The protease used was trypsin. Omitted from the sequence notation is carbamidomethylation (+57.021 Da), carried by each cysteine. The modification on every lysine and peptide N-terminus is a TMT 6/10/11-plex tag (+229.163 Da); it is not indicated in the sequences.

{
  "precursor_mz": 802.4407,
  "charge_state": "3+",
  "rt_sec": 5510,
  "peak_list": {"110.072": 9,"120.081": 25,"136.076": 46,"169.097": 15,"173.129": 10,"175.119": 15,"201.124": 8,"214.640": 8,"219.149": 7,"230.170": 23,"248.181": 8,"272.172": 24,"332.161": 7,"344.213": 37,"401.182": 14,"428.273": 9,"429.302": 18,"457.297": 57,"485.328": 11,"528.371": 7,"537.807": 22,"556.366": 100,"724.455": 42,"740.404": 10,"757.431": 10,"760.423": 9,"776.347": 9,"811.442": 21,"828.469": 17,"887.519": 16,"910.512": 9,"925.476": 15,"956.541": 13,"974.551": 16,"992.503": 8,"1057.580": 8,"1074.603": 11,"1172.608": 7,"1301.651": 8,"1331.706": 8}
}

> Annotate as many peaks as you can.
175.119  y1 +R
272.172  y2 +P
428.273  y3 +R
214.640  y3++
757.431  y6 +SLE
828.469  y7 +A
1074.603  y9 +FV
537.807  y9++
925.476  y16++
344.213  b1 +N
457.297  b2 +I
556.366  b3 +V
724.455  b5 +PA
887.519  b6 +Y
974.551  b7 +S
1331.706  b10 +LED
740.404  y6-NH3
811.442  y7-NH3
910.512  y8-NH3
1057.580  y9-NH3
1172.608  y10-NH3
1301.651  y11-NH3
956.541  b7-H2O
429.302  a2
528.371  a3
169.097  int. PA
173.129  int. SL-CO
201.124  int. SL
332.161  int. PAY
120.081  imm(F)
136.076  imm(Y)
230.170  cleaved tag

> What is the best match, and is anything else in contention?
NIVPAYSLEDFVASLERPR [high]

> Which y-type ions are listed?
y1, y2, y3, y6, y7, y9 and y16.

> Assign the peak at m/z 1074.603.
The peak at m/z 1074.603 is the ion y9, which here means the last 9 residues (FVASLERPR), charge 1+.